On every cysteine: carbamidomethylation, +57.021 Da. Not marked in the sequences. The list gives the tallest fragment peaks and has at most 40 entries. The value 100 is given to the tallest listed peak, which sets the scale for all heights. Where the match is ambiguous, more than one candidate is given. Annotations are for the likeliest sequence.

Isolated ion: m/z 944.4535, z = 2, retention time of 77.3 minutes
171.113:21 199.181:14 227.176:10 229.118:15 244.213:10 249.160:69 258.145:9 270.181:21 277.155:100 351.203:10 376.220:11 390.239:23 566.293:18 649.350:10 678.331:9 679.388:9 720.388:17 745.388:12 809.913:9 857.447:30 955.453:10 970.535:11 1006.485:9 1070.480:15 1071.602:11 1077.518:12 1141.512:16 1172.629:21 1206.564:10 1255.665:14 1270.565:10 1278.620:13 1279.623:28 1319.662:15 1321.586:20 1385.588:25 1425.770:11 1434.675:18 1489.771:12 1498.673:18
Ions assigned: b2 at 277.155, a2 at 249.160, y12 at 1385.588, b3 at 390.239, y12-CH4SO at 1321.586, y5 at 566.293, y13 at 1498.673, y13-CH4SO at 1434.675, y10 at 1141.512, y9 at 1070.480, LD internal at 229.118, LI-CO internal at 199.181, y10-CH4SO at 1077.518, LI internal at 227.176, y11-CH4SO at 1206.564, y8 at 955.453, y11 at 1270.565, y3 at 351.203, y9-CH4SO at 1006.485
Best hit: YLILDEADEM(ox)LSQGFK (0.99)
Elemental formula: C84H130N18O29S; Matched intensity: 58%; Bonds covered: 9 of 15; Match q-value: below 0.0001; Neutral mass: 1886.892 Da; Stretches of unproven order: Y1-L2, E9-L11, S12-Q13, G14-K16

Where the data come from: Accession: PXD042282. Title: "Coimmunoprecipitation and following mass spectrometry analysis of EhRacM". The sample originates from Entamoeba histolytica HM-1:IMSS. Sample conditions: strain: HM-1:IMSS; material: trophozoites; genotype: empty vector (pEhEx-HA mock); treatment: DSP crosslinking; medium: BIS medium; extract: anti-HA co-immunoprecipitation eluate. Proteins were subjected to digestion with trypsin. Spectrometer: Orbitrap Fusion Lumos.